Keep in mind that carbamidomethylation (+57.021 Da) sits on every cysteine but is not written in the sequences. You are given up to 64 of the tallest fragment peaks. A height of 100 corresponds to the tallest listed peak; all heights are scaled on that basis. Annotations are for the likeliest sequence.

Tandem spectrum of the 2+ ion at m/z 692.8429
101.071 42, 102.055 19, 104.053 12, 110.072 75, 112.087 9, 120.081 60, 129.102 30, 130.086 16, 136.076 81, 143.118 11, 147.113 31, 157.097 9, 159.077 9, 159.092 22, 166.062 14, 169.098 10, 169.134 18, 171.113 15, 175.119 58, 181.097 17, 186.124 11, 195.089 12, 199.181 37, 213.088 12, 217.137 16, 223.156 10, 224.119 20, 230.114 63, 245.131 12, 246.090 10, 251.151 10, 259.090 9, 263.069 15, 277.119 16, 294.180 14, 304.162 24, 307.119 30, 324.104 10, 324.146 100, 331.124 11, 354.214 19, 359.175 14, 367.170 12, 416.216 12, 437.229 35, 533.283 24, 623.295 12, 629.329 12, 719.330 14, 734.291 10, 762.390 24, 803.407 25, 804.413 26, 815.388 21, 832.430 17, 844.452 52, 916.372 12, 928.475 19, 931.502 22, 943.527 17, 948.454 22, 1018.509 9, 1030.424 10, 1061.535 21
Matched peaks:
m/z 230.114: y2 +PN
m/z 367.170: y3 +H
m/z 762.390: y8
m/z 948.454: y10 +GE
m/z 1061.535: y11 +I
m/z 324.146: b2 +WH
m/z 437.229: b3 +I
m/z 623.295: b5 +GE
m/z 1018.509: b10
m/z 213.088: y2-NH3
m/z 533.283: int(PGVAAH)
m/z 102.055: immonium E
m/z 110.072: immonium H
m/z 159.092: immonium W
Proposed sequence: WHIGEPGVAAHPN
Est. probability: 70%
Observed mass: 1383.671 Da

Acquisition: Protease: trypsin. MS/MS fragmentation: HCD.